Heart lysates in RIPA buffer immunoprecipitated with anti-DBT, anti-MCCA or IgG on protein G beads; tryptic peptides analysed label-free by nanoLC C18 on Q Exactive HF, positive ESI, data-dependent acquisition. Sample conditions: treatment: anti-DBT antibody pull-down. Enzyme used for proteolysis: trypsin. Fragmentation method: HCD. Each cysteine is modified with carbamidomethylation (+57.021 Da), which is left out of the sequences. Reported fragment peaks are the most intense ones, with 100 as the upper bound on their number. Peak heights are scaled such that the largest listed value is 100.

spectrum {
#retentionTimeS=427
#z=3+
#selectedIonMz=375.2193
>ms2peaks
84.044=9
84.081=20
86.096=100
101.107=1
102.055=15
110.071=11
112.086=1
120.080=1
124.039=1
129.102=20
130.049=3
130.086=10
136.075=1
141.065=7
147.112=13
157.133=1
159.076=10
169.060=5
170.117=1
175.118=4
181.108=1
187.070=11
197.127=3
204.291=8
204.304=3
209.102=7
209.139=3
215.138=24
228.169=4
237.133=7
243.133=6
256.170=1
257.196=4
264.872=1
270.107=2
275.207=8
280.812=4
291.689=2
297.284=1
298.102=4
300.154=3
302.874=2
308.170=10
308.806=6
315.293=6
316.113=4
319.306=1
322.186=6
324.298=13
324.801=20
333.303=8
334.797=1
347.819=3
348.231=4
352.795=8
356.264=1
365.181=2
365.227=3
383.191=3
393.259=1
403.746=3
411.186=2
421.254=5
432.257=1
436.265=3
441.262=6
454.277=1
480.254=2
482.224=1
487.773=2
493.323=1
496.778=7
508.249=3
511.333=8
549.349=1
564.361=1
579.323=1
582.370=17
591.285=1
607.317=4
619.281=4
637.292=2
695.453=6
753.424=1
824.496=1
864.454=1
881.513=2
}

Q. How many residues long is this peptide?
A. Its length is 10 residues.

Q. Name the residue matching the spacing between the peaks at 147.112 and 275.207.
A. The spacing comes out at 128.095. That corresponds to lysine (K), residue mass 128.095.

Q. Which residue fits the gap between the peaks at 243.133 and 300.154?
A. The difference is 57.021, which corresponds to glycine (G), residue mass 57.021.

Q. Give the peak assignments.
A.
86.096 → imm L/I
215.138 → a2
84.081 → imm K-NH3
129.102 → y1-H2O
582.370 → y5
102.055 → imm E
147.112 → y1
110.071 → imm H
187.070 → int Q[Deamidated]G
130.086 → y1-NH3
308.170 → int AHV
159.076 → int Q[Deamidated]G-CO
84.044 → imm E-H2O
275.207 → y2
511.333 → y4
209.102 → int AH
237.133 → int HV
496.778 → y9-H2O++
695.453 → y6
441.262 → y8++
322.186 → int IAH
243.133 → b2
421.254 → int IAHV
228.169 → int VK
298.102 → int Q[Deamidated]GE-H2O
257.196 → y2-H2O
348.231 → y6++
316.113 → int Q[Deamidated]GE
300.154 → b3
209.139 → int HV-CO
403.746 → y7-H2O++
365.227 → int HVK
436.265 → int AHVK
291.689 → y5++
411.186 → b4-H2O
881.513 → y8
256.170 → y4++
356.264 → y3-H2O
824.496 → y7
432.257 → y8-H2O++
493.323 → y4-H2O
101.107 → imm K
181.108 → int AH-CO

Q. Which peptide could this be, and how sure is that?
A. LQ[Deamidated]GEIAHVKK [99%]

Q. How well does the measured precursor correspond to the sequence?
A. From the calculated m/z, 375.2205, an error of -3.2 ppm follows.